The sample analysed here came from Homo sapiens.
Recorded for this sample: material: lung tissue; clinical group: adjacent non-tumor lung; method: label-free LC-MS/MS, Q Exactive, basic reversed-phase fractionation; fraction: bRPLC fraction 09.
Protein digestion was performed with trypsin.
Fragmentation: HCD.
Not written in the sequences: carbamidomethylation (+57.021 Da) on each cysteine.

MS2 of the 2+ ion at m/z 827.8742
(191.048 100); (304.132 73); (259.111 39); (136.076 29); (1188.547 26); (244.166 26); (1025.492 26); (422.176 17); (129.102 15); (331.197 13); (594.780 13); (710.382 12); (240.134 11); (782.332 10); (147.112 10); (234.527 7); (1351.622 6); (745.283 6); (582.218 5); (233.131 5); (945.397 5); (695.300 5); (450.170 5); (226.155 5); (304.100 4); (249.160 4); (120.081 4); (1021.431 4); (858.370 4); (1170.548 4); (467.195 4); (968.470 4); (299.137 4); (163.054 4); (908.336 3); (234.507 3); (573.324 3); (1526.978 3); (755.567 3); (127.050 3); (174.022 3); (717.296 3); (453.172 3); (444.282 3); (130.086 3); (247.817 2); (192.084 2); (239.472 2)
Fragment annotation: 147.11 is y1 +K; 244.17 is y2 +P; 331.20 is y3 +S; 444.28 is y4 +L; 573.32 is y5 +E; 710.38 is y6 +H; 968.47 is y8 +EE; 1025.49 is y9 +G; 1188.55 is y10 +Y; 594.78 is y10²⁺; 1351.62 is y11 +Y; 191.05 is b1 +[+43.0058]-M[+15.9949]; 304.13 is b2 +L; 467.20 is b3 +Y; 129.10 is y1-H2O; 130.09 is y1-NH3; 226.16 is y2-H2O; 1170.55 is y10-H2O; 240.13 is b2-CH4SO; 163.05 is a1; 453.17 is internal-GEEH; 136.08 is Imm-Y
Sequences that fit:
1. [+43.0058]-M[+15.9949]LYYGEEHELSPK - 0.99
Theoretical neutral mass: 1653.7345 Da; Precursor error: -0.4 ppm; Backbone bonds with an ion: 11 of 12; Protein: Laminin subunit alpha-4 (LAMA4, Q16363); Location: 402-414; Organism: Homo sapiens; Neutral mass: 1653.734 Da; Residues the ladder does not order: none